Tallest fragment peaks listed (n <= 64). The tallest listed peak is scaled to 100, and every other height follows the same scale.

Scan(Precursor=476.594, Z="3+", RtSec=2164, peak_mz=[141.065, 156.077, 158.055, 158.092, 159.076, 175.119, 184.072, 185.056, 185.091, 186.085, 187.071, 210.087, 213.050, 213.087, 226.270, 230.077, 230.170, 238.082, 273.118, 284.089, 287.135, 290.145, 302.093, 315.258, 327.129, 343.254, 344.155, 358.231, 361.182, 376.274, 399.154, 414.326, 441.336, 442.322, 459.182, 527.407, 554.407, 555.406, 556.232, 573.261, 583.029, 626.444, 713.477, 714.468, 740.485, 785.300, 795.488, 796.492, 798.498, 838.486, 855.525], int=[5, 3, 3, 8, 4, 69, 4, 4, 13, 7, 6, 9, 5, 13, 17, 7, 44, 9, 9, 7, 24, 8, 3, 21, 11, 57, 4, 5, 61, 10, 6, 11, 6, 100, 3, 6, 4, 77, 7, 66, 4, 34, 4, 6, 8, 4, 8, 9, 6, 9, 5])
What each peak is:
y1 +R 175.119
y2 +D 290.145
y3 +A 361.182
y5 +PD 573.261
y5^2 287.135
b1 +(tmt)-I 343.254
b2 +V 442.322
b3 +L 555.406
b4 +A 626.444
b5 +N 740.485
y1-17 158.092
y2-17 273.118
y3-17 344.155
y4-17 459.182
y5-17 556.232
y7-17 785.300
b6-17 838.486
a1 315.258
a2 414.326
a3 527.407
internal DA-28 159.076
internal DP-28 185.091
internal AN 186.085
internal DA 187.071
internal DP 213.087
internal ND 230.077
internal NDP 327.129
internal DPDA 399.154
intact tag 230.170
Likeliest peptide: (tmt)-IVLANDPDADR
Probability: 0.99
Formula: C58[13C]4H103N16[15N]O21; Theoretical neutral mass: 1426.7619 Da; Bonds covered: 9 of 10; Organism: Homo sapiens; Stretches of unproven order: P7-D8

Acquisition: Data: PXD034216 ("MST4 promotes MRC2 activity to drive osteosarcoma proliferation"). The sample comes from Homo sapiens. Recorded for this sample: strain: SaOS-2; material: osteosarcoma cells; tmt mix: MST4 overexpression and empty vector control, three replicates each. The proteins were cleaved with trypsin. Mass spectrometer: Orbitrap Fusion. Fragmentation method: HCD.